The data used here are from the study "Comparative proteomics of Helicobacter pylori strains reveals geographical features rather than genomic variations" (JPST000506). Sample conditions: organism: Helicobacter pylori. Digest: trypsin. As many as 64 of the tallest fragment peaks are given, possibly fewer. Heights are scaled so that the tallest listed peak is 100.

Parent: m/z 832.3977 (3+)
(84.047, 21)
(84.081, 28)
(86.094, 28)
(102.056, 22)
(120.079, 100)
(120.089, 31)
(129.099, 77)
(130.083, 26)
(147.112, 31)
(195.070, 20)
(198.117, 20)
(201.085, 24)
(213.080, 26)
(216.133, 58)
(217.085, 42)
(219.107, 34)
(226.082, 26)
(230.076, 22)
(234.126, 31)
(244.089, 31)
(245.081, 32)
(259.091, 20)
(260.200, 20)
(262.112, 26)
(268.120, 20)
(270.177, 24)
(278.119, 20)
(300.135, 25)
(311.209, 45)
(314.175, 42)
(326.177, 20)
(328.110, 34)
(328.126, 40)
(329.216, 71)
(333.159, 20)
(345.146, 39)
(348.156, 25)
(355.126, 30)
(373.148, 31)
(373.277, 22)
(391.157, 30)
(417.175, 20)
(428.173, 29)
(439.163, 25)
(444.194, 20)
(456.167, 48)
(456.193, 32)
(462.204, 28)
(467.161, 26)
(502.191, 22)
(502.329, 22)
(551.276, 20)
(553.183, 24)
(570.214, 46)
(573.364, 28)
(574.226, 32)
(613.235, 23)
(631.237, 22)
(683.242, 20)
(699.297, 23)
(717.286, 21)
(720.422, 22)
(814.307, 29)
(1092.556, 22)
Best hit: SKIPDDQNFNDEEENFAELLK (90%)
Chemical formula: C108H163N27O41
Monoisotopic mass: 2494.1500 Da
Mass error: +8.5 ppm
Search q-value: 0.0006
Interpreted peaks:
(84.047, 21) <unknown>
(84.081, 28) <immonium K-NH3>
(86.094, 28) <immonium L/I>
(102.056, 22) <immonium E>
(120.079, 100) <immonium F>
(120.089, 31) <unknown>
(129.099, 77) <unknown>
(130.083, 26) <y1-NH3>
(147.112, 31) <y1>
(195.070, 20) <unknown>
(198.117, 20) <unknown>
(201.085, 24) <unknown>
(213.080, 26) <unknown>
(216.133, 58) <b2>
(217.085, 42) <unknown>
(219.107, 34) <unknown>
(226.082, 26) <unknown>
(230.076, 22) <unknown>
(234.126, 31) <unknown>
(244.089, 31) <unknown>
(245.081, 32) <unknown>
(259.091, 20) <unknown>
(260.200, 20) <y2>
(262.112, 26) <unknown>
(268.120, 20) <unknown>
(270.177, 24) <unknown>
(278.119, 20) <unknown>
(300.135, 25) <unknown>
(311.209, 45) <b3-H2O>
(314.175, 42) <unknown>
(326.177, 20) <unknown>
(328.110, 34) <internal-PDD>
(328.126, 40) <unknown>
(329.216, 71) <b3>
(333.159, 20) <unknown>
(345.146, 39) <unknown>
(348.156, 25) <unknown>
(355.126, 30) <unknown>
(373.148, 31) <internal-ENF-H2O>
(373.277, 22) <y3>
(391.157, 30) <internal-ENF>
(417.175, 20) <unknown>
(428.173, 29) <unknown>
(439.163, 25) <unknown>
(444.194, 20) <unknown>
(456.167, 48) <internal-PDDQ>
(456.193, 32) <unknown>
(462.204, 28) <unknown>
(467.161, 26) <unknown>
(502.191, 22) <unknown>
(502.329, 22) <y4>
(551.276, 20) <unknown>
(553.183, 24) <unknown>
(570.214, 46) <internal-PDDQN>
(573.364, 28) <y5>
(574.226, 32) <unknown>
(613.235, 23) <unknown>
(631.237, 22) <unknown>
(683.242, 20) <unknown>
(699.297, 23) <unknown>
(717.286, 21) <unknown>
(720.422, 22) <y6>
(814.307, 29) <unknown>
(1092.556, 22) <y9>